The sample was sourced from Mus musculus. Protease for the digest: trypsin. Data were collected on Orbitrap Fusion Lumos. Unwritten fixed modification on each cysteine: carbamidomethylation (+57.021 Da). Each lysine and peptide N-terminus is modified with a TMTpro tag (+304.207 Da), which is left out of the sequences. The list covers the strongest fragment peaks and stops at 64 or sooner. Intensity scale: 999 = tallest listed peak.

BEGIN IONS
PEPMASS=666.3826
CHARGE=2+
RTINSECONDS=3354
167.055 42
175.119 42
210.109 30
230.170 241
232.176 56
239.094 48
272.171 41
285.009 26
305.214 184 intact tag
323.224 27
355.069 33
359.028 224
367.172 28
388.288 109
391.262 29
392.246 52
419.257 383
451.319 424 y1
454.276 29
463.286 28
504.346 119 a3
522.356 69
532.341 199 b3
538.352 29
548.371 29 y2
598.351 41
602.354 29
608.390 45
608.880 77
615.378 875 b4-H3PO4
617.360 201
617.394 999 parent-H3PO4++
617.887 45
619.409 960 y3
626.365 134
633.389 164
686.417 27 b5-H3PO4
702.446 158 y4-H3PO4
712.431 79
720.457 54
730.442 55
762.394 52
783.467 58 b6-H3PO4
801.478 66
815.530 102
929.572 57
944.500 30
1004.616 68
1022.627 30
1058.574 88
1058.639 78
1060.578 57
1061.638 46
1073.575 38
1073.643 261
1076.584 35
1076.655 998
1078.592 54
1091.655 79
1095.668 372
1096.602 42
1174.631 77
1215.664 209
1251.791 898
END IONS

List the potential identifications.
AGVT[+79.9663]APK (90%)

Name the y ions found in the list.
y1, y2 and y3.

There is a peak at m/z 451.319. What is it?
For m/z 451.319, the assignment is y1: the last residue (K), charge 1+.

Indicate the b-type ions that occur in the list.
b3.

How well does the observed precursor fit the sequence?
Error in ppm: 0.0 (calculated m/z 666.3826).